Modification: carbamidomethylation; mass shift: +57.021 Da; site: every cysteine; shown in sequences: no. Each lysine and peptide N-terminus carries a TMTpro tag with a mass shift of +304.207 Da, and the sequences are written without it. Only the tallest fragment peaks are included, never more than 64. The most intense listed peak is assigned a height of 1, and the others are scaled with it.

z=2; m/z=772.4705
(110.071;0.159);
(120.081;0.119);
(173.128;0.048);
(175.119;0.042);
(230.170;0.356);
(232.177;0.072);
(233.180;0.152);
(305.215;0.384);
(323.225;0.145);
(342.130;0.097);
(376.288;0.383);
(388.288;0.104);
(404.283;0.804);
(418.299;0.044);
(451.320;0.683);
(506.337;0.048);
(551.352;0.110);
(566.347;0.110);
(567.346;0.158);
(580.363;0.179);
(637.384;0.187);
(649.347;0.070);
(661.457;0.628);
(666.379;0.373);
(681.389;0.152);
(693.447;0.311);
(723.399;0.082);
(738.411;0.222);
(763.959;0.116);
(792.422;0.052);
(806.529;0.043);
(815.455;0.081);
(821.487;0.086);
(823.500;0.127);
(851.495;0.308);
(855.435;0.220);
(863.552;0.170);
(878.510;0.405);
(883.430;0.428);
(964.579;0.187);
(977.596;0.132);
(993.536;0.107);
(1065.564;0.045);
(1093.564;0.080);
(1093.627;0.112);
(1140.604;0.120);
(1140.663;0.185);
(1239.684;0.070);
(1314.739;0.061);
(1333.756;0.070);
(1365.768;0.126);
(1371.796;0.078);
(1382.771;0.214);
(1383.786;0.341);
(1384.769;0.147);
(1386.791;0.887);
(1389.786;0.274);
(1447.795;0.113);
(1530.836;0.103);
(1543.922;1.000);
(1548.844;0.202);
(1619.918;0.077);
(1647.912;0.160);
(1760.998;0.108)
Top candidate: VYNGILEK (99%)
Mods: only the fixed ones | Molecular formula: C59[13C]14H120N12[15N]4O19 | Bond coverage: 7 of 7 | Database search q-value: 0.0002 | From protein: Stromal interaction molecule 2 (Stim2, A0A8I6A6S4) | Position in protein: 741-748 | Order not fixed by the main ion series: none
Annotated peaks:
(110.071;0.159) ?;
(120.081;0.119) ?;
(173.128;0.048) ?;
(175.119;0.042) ?;
(230.170;0.356) ?;
(232.177;0.072) ?;
(233.180;0.152) ?;
(305.215;0.384) whole tag;
(323.225;0.145) ?;
(342.130;0.097) ?;
(376.288;0.383) a1;
(388.288;0.104) ?;
(404.283;0.804) b1;
(418.299;0.044) ?;
(451.320;0.683) y1;
(506.337;0.048) ?;
(551.352;0.110) ?;
(566.347;0.110) ?;
(567.346;0.158) b2;
(580.363;0.179) y2;
(637.384;0.187) ?;
(649.347;0.070) ?;
(661.457;0.628) ?;
(666.379;0.373) ?;
(681.389;0.152) b3;
(693.447;0.311) y3;
(723.399;0.082) ?;
(738.411;0.222) b4;
(763.959;0.116) precursor-17(2+);
(792.422;0.052) ?;
(806.529;0.043) y4;
(815.455;0.081) ?;
(821.487;0.086) ?;
(823.500;0.127) a5;
(851.495;0.308) b5;
(855.435;0.220) ?;
(863.552;0.170) y5;
(878.510;0.405) ?;
(883.430;0.428) ?;
(964.579;0.187) b6;
(977.596;0.132) y6;
(993.536;0.107) ?;
(1065.564;0.045) ?;
(1093.564;0.080) ?;
(1093.627;0.112) b7;
(1140.604;0.120) ?;
(1140.663;0.185) y7;
(1239.684;0.070) ?;
(1314.739;0.061) ?;
(1333.756;0.070) ?;
(1365.768;0.126) ?;
(1371.796;0.078) ?;
(1382.771;0.214) ?;
(1383.786;0.341) ?;
(1384.769;0.147) ?;
(1386.791;0.887) ?;
(1389.786;0.274) ?;
(1447.795;0.113) ?;
(1530.836;0.103) ?;
(1543.922;1.000) ?;
(1548.844;0.202) ?;
(1619.918;0.077) ?;
(1647.912;0.160) ?;
(1760.998;0.108) ?
Probably mixed in: VFDGCPLK, charge 2, m/z 772.44; its peaks: 551.352 is b2, 661.457 is y3, 666.379 is b3, 723.399 is b4, 821.487 is y4, 878.510 is y5, 883.430 is b5, 993.536 is y6, 1093.564 is b7, 1140.604 is y7

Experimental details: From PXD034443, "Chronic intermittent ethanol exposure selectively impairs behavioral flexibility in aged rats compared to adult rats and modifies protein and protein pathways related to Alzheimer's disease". The sample was obtained from Rattus norvegicus. Conditions of this sample: material: hippocampus; time: young adult (8 weeks old at start); tmt mix: ethanol gavage and water gavage rats; fraction: 10. Protease: trypsin. The instrument used was Q Exactive HF.